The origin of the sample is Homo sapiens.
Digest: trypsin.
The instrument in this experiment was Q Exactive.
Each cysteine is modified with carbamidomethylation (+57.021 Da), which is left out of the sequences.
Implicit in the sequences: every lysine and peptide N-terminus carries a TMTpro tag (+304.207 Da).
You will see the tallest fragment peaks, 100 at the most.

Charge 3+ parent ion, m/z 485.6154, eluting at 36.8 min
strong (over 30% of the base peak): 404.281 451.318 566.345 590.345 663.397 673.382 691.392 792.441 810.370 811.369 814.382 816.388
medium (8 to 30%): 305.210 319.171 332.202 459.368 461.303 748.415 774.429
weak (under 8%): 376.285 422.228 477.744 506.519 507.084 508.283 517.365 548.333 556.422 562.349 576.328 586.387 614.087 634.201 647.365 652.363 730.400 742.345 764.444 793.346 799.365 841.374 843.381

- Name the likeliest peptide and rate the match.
  VGETTPDK, 99%

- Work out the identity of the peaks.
  332.202 = y3++, 376.285 = a1, 404.281 = b1, 451.318 = y1, 461.303 = b2, 548.333 = y2-H2O, 562.349 = a3, 566.345 = y2, 590.345 = b3, 663.397 = y3, 673.382 = b4-H2O, 691.392 = b4, 764.444 = y4, 774.429 = b5-H2O, 792.441 = b5

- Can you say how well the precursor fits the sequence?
  -2.0 ppm, based on a calculated m/z of 485.6164.